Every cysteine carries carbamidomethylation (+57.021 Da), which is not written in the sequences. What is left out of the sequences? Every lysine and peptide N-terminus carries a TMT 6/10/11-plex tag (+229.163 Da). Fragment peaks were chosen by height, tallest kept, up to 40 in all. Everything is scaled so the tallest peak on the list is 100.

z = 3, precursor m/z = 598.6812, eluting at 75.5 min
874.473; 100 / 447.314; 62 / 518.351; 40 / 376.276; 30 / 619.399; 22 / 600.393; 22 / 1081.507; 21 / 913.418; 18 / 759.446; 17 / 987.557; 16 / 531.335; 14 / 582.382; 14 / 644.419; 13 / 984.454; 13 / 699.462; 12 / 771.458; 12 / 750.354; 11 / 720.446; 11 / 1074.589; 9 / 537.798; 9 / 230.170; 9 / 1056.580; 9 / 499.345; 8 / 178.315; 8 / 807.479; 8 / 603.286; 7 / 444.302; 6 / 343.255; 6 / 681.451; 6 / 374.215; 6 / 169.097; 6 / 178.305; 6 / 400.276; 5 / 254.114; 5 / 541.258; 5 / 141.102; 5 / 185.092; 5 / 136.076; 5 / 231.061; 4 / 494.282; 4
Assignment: ITSLDDLSTTAAK
Probability correct: 0.99
PTMs: only the fixed ones
Molecular formula: C72[13C]8H138N16[15N]2O27
Monoisotopic mass: 1793.0188 Da
Share of listed intensity explained: 64%
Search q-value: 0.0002
Measured neutral mass: 1793.022 Da
Residues whose order the peaks leave open: none
Interpreted peaks:
m/z 874.473: b6
m/z 447.314: y2
m/z 518.351: y3
m/z 376.276: y1
m/z 619.399: y4
m/z 759.446: b5
m/z 987.557: b7
m/z 531.335: b3
m/z 644.419: b4
m/z 720.446: y5
m/z 1074.589: b8
m/z 230.170: intact tag
m/z 1056.580: b8-18
m/z 807.479: y6
m/z 444.302: b2
m/z 343.255: b1
m/z 231.061: DD internal

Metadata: In terms of species, the sample is from Arabidopsis thaliana. The sample: strain: Col-4; material: seedlings; genotype: wild type; medium: half-strength Murashige and Skoog, 1% sucrose, agar; fraction: 5. Digest: trypsin. These are HCD spectra acquired on Orbitrap Fusion Lumos.